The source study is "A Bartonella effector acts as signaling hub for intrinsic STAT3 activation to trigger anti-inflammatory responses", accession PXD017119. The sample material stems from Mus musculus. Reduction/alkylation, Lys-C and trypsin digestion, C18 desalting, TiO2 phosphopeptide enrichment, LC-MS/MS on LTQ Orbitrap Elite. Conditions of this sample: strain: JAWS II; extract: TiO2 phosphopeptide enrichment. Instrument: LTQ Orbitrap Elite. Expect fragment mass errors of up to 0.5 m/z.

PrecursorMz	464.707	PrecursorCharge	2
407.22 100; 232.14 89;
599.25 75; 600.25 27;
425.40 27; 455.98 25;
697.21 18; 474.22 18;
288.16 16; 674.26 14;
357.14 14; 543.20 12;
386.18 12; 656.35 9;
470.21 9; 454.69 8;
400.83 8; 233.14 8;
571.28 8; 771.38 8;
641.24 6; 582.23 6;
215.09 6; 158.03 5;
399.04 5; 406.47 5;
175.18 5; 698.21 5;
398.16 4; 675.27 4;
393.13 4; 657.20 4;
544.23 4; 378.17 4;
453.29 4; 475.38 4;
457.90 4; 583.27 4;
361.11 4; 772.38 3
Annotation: 175.18 -> y(1) | 232.14 -> y(2) | 361.11 -> y(3) | 474.22 -> y(4) | 641.24 -> y(5) | 288.16 -> b(2) | 697.21 -> b(5) | 158.03 -> y(1)-17 | 215.09 -> y(2)-17 | 543.20 -> y(5)-98 | 674.26 -> y(6)-98 | 357.14 -> b(3)-98 | 470.21 -> b(4)-98 | 599.25 -> b(5)-98 | 656.35 -> b(6)-98 | 455.98 -> precursor-18^2+ | 475.38 -> y(4) iso1 | 544.23 -> y(5)-98 iso1 | 600.25 -> b(5)-98 iso1 | 657.20 -> b(6)-98 iso1 | 675.27 -> y(6)-98 iso1 | 698.21 -> b(5) iso1
What it could be: {"RMS[Phospho]LEGR": 0.99}
Modified residues: phosphorylation on S3; Elemental formula: C33H62N13O14PS; Cleavages seen: 5 of 6; Source protein: Caspase-8 (Casp8, O89110); Location: 186-192; Taxon: Mus musculus; Order not fixed by the main ion series: R1-M2